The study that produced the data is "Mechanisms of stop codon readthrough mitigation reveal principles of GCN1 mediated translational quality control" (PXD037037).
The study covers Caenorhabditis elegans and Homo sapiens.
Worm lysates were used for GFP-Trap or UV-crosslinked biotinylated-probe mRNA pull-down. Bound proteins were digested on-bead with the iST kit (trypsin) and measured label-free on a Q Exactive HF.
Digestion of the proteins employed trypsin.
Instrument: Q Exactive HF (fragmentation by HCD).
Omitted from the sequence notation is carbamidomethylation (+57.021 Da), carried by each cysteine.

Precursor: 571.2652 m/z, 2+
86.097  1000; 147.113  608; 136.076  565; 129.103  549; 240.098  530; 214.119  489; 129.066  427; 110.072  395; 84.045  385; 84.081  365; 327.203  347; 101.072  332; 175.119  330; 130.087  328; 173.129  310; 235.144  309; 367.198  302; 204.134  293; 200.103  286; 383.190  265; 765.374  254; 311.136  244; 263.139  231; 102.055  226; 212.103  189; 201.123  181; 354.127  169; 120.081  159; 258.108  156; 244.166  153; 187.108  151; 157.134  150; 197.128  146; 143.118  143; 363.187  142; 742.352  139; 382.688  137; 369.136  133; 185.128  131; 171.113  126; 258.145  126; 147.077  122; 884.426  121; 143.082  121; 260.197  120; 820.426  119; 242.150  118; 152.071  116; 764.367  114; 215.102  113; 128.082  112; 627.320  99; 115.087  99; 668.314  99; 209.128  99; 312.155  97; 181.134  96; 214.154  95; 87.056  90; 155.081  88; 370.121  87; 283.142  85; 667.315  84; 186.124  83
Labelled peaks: {"y1": 147.113, "y2": 204.134, "y3": 367.198, "y5": 627.320, "y6": 742.352, "y8": 884.426, "b2": 258.108, "y1-H2O": 129.103, "y1-NH3": 130.087, "y2-H2O": 186.124, "y2-NH3": 187.108, "y8-CH4SO": 820.426, "b2-H2O": 240.098, "b3-H2O": 311.136, "a1": 102.055, "immonium E-H2O": 84.045, "immonium K-NH3": 84.081, "immonium L/I": 86.097, "immonium Q": 101.072, "immonium Y": 136.076}
First choice: EQAADLM(ox)YGK
Probability: 99%
Could also be: none
Mods: oxidation on M7; Monoisotopic mass: 1140.5121 Da; Error: +3.3 ppm; Bond coverage: 6 of 9; Protein: Unconventional myosin-Ie (hum-1, Q19901); Location: 718-727; Precursor neutral mass: 1140.516 Da